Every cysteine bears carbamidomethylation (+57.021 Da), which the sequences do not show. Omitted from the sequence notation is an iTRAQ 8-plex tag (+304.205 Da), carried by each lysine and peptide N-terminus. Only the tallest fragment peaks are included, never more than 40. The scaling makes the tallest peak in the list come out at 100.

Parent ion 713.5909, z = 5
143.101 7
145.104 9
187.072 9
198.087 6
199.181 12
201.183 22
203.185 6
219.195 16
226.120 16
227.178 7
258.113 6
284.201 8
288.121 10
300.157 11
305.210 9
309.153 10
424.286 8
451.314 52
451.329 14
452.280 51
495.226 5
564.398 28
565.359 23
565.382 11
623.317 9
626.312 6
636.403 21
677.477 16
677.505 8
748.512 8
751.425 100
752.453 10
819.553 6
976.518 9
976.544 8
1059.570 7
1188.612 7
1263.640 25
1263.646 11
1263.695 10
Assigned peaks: 187.072: AD internal | 305.210: tag ion | 424.286: a1 | 451.314: y1 | 452.280: b1 | 564.398: y2 | 565.359: b2 | 626.312: PQTEGI internal | 636.403: b3 | 677.477: y3 | 748.512: y4 | 751.425: b4 | 819.553: y5 | 976.544: b6 | 1059.570: b7-H2O | 1188.612: b8-H2O | 1263.646: b9 | 1263.695: y9
First choice: FIADPQTEGIILIGEIGGTAEEDAAALIK - 0.90
Molecular formula: C146[13C]14H263N37[15N]2O51
Theoretical neutral mass: 3562.9596 Da
Precursor error: -11.6 ppm
Explained intensity: 62%
Bonds covered: 12 of 28
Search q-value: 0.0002
Observed mass: 3562.918 Da
Order not shown by the fragments: P5-Q6, T7-G9, I10-A20, E21-A24

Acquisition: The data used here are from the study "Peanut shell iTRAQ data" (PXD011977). Species sampled: Arachis hypogaea. Sample details: run type: fraction series; material: shell; extract: high-pH reversed-phase peptide fraction; itraq channels: mixed treatment conditions. Proteins were subjected to digestion with trypsin. Data were collected on TripleTOF 5600.